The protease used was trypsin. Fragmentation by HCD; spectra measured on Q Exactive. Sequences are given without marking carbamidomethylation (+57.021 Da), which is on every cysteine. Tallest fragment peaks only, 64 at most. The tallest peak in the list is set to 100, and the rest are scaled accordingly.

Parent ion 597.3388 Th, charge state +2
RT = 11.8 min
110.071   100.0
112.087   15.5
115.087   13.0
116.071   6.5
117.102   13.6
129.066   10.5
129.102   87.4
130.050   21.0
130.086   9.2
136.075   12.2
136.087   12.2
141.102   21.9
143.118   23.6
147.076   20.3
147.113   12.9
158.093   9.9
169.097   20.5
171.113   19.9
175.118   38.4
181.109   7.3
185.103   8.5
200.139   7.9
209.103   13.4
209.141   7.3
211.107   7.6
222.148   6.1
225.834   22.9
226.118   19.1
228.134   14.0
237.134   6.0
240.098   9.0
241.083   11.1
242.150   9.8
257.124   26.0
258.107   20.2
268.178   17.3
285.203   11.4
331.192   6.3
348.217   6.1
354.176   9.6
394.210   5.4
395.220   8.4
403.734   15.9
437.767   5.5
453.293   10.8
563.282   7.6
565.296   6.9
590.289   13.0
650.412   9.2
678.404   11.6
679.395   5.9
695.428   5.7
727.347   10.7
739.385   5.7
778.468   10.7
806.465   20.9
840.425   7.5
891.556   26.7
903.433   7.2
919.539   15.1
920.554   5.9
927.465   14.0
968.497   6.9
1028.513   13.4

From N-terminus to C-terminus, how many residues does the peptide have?
The peptide is 10 residues long.

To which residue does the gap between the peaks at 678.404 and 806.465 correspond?
Here the gap is 128.061, a match for glutamine (Q) with its residue mass of 128.059.

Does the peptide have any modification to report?
No, none.

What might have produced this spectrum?
KRPAPQQIQQ
Posterior probability: 0.99

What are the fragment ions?
147.08 (y1 +Q), 285.20 (b2 +KR), 453.29 (b4 +PA), 678.40 (b6 +PQ), 806.47 (b7 +Q), 403.73 (b7²⁺), 919.54 (b8 +I), 129.07 (y1-H2O), 130.05 (y1-NH3), 257.12 (y2-H2O), 258.11 (y2-NH3), 268.18 (b2-NH3), 331.19 (b6-NH3²⁺), 395.22 (b7-NH3²⁺), 650.41 (a6), 778.47 (a7), 891.56 (a8), 112.09 (imm R-NH3)

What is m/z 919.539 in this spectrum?
The peak at m/z 919.539 is the ion b8, which here means the first 8 residues (KRPAPQQI), charge 1+.

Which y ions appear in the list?
y1.